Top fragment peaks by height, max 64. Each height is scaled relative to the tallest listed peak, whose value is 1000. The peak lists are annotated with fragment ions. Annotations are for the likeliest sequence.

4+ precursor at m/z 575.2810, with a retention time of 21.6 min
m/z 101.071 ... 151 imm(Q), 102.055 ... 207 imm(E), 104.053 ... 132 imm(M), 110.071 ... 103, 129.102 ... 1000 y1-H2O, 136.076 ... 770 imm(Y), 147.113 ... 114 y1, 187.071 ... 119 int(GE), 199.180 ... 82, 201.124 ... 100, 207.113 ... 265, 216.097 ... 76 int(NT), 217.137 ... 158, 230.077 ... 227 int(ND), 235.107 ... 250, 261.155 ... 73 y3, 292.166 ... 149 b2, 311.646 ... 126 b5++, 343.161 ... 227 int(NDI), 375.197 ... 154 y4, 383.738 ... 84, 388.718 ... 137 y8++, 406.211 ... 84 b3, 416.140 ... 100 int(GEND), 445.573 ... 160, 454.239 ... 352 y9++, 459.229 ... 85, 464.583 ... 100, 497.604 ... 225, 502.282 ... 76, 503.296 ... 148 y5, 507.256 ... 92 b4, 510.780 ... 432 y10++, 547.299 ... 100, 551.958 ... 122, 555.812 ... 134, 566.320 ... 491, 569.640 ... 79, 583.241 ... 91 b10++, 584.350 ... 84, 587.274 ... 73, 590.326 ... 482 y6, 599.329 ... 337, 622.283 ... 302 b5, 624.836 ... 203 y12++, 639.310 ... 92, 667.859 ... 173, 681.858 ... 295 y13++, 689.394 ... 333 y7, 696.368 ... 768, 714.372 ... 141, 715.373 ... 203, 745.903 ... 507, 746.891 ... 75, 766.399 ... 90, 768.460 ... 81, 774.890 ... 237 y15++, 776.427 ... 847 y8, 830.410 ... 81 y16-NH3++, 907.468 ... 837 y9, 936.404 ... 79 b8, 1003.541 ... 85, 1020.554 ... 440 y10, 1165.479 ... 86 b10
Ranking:
1. YKNTDQGENDIIMSVSKNGGK: 50%
2. YKNTDQGENDLIMSVSKNGGK: 50%
I/L variants: identical fragment masses.
Observed mass: 2297.095 Da

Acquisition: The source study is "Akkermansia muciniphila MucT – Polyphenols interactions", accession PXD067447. Source species: Akkermansia muciniphila ATCC BAA-835. The sample: strain: MucT (ATCC BAA-835); material: cells; medium: basal medium; treatment: vehicle control; time: 21 h. Cleaved with trypsin. Run on Orbitrap Exploris 480, fragmented with HCD.